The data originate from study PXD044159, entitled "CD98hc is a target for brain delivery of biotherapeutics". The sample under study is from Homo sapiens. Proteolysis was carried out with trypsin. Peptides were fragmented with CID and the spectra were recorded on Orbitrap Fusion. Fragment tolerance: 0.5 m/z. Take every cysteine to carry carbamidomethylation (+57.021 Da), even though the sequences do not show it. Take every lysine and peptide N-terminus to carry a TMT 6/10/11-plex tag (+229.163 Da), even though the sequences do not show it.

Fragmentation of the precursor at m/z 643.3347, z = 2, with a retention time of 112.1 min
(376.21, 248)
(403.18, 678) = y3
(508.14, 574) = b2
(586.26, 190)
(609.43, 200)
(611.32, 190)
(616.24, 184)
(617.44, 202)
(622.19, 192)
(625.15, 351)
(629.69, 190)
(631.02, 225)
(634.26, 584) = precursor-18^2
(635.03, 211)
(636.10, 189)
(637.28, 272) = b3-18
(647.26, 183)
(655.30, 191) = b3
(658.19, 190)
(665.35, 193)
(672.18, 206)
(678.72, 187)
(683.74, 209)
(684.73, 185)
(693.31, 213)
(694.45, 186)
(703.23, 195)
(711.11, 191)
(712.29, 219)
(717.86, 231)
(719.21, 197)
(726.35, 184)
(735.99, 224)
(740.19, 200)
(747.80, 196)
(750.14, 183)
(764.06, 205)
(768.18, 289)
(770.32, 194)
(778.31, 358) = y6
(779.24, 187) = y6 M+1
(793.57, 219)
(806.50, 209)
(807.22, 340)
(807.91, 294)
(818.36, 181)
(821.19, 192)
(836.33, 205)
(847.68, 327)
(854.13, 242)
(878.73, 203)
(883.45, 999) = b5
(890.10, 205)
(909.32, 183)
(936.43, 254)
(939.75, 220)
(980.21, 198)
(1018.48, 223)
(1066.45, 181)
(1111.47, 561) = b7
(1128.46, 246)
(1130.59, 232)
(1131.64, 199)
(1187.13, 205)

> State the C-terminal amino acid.
That is arginine (R).

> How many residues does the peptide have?
8 amino acid residues.

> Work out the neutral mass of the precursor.
1284.655 Da, which is the difference m/z − 1.00728 multiplied by 2.

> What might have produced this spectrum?
YDFIDLDR 0.90

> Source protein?
Dipeptidyl peptidase 8 (DPP8, Q6V1X1), residues 741 to 748.

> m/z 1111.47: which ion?
What appears at m/z 1111.47 is b7, namely the first 7 residues (YDFIDLD), charge 1+.